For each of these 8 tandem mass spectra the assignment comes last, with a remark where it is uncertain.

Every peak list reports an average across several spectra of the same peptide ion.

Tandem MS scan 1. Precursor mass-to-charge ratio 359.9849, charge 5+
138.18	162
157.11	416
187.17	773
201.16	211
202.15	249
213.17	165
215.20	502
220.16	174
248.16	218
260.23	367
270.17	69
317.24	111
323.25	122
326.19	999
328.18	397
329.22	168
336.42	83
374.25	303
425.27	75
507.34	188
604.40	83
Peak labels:
157.11 y1-H2O+
317.24 b5++
374.25 b3+
425.27 b11+++
507.34 y4-NH3+
Assignment: VHHC(+57.02)VSC(+57.02)AIHAHIVR 60%

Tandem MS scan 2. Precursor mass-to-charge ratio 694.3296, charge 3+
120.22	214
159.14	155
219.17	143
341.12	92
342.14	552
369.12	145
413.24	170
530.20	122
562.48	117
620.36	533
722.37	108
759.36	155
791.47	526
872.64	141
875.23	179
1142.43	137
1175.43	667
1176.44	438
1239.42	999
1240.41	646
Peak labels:
369.12 b4-H2O+
413.24 y7++
562.48 b10-H2O++
620.36 y10++
791.47 y13++
1142.43 y9+
1239.42 y10+
1240.41 y10+ isotope
Assignment: SSVLLDVKPW(+15.99)DDETDM(+15.99)AK 60%

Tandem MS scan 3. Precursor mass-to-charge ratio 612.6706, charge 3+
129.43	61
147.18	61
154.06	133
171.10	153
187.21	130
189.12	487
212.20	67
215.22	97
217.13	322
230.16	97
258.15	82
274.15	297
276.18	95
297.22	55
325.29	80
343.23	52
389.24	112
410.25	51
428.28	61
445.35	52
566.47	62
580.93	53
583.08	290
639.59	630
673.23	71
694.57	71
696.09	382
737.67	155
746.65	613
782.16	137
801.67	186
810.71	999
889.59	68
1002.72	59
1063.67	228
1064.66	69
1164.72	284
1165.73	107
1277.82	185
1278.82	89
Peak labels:
147.18 y1+
189.12 a2+
217.13 b2+
258.15 y2-H2O+
274.15 b3+
276.18 y2+
389.24 y3+
428.28 b5-H2O+
583.08 y11++
639.59 y12++
694.57 y6+
696.09 y13++
737.67 y14-H2O++
746.65 y14++
782.16 y15++
801.67 y16-H2O++
810.71 y16++
1063.67 y10+
1064.66 y10+ isotope
1164.72 y11+
1165.73 y11+ isotope
1277.82 y12+
1278.82 y12+ isotope
Assignment: SEGATILTGGVRPAHLEK 70%; SQ(+0.98)GATILTGGVRPAHLEK 20%

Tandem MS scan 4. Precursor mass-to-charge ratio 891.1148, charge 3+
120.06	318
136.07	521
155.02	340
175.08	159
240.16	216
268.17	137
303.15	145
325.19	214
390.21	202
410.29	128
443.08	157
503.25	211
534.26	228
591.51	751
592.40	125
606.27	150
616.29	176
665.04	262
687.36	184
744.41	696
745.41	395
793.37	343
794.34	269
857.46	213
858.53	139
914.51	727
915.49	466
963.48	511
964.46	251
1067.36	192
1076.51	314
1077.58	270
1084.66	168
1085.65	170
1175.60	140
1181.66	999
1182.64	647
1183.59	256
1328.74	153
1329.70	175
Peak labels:
120.06 F immonium
136.07 Y immonium
175.08 y1+
303.15 y3+
390.21 y4+
503.25 y5+
591.51 y13++
616.29 y6+
665.04 y14++
687.36 y7+
744.41 y8+
745.41 y8+ isotope
857.46 y9+
858.53 y9+ isotope
914.51 y10+
915.49 y10+ isotope
1067.36 b10+
1084.66 y12+
1181.66 y13+
1328.74 y14+
Assignment: SGYANQANNM(+15.99)YLFPGIGLGALLSGAR 99%
Cleavages seen: 13 of 25

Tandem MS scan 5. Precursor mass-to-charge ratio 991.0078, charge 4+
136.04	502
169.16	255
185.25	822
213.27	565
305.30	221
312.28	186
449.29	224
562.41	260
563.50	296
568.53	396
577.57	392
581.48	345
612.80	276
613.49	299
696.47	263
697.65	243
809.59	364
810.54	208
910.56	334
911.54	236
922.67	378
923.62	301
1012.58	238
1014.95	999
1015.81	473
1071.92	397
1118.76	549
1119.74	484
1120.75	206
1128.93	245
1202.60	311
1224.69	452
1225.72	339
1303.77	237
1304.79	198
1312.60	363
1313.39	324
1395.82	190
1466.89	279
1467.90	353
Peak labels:
136.04 Y immonium
185.25 a2+
213.27 b2+
305.30 y3+
312.28 b3+
563.50 y5-H2O+
577.57 b10++
581.48 y5+
612.80 b11++
696.47 y6+
809.59 y7+
810.54 y7+ isotope
910.56 b16++
922.67 y8+
1014.95 y18++
1071.92 y19++
1118.76 y10+
1119.74 y10+ isotope
1128.93 y20++
1202.60 y21++
1224.69 b11+
1225.72 b11+ isotope
1303.77 y23-H2O++
1304.79 y12+
1312.60 y23++
1395.82 y25-H2O++
1467.90 y13+
Assignment: VIVC(+57.02)DIHSTQALGYFDIPVDHIYGQ(+0.98)PVILDYLASK 99%
Cleavages seen: 17 of 34

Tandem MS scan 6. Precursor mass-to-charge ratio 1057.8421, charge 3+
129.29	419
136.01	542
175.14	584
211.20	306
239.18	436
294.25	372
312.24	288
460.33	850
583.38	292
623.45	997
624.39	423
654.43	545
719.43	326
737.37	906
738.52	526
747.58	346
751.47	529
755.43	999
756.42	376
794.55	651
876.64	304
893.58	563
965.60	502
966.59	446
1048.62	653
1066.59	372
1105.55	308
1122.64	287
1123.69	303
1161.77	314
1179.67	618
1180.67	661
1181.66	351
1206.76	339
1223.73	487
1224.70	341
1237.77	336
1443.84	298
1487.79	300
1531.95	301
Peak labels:
136.01 Y immonium
175.14 y1+
211.20 a2+
239.18 b2+
312.24 a3+ or y5++
460.33 y4+
583.38 b5+
623.45 y5+
624.39 y5+ isotope
654.43 b6+
737.37 b7-H2O+
738.52 b7-H2O+ isotope
755.43 b7+
756.42 b7+ isotope
893.58 b17++
965.60 b9+
1048.62 b10-H2O+
1066.59 b10+
1122.64 y9+
1179.67 b11+
1223.73 y10+
1224.70 y10+ isotope
1443.84 y12+
Assignment: THTQDATPLTLGQ(+0.98)EFSGYTTQ(+0.98)VK(+42.01)YGIDR 99%
Cleavages seen: 14 of 27

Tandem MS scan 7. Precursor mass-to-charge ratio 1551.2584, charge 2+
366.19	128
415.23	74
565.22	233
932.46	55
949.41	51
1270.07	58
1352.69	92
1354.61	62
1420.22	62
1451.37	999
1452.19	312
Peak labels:
565.22 b6+
932.46 y8-NH3+
949.41 y8+
1354.61 y26++
1451.37 y28++
Assignment: TVPPAVPGVVFLSGGQSEEEATQNLDAM(+15.99)NK 60%

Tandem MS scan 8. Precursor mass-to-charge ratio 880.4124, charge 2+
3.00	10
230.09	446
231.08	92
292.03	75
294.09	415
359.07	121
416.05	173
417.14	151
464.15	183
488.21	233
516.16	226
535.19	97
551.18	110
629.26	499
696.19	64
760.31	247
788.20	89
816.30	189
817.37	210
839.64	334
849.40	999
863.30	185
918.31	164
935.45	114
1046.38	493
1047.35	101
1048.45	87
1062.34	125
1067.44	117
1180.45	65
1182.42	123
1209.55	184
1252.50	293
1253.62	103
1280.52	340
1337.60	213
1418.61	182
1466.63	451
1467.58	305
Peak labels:
294.09 y2+
417.14 b3+
488.21 a4+
516.16 b4+
551.18 y5+
629.26 b5+
696.19 y6-H2O+
760.31 b6+
817.37 b7+
918.31 b8+
1046.38 b9+
1047.35 b9+ isotope
1209.55 b10+
1280.52 b11+
1337.60 b12+
1466.63 b13+
1467.58 b13+ isotope
Assignment: REMVIMGTQYAGEM(+15.99)K 99%
Cleavages seen: 11 of 14

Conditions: Material from Zea mays was analysed. Ions fragmented via HCD. MS2 resolution: low (0.5 m/z tolerance).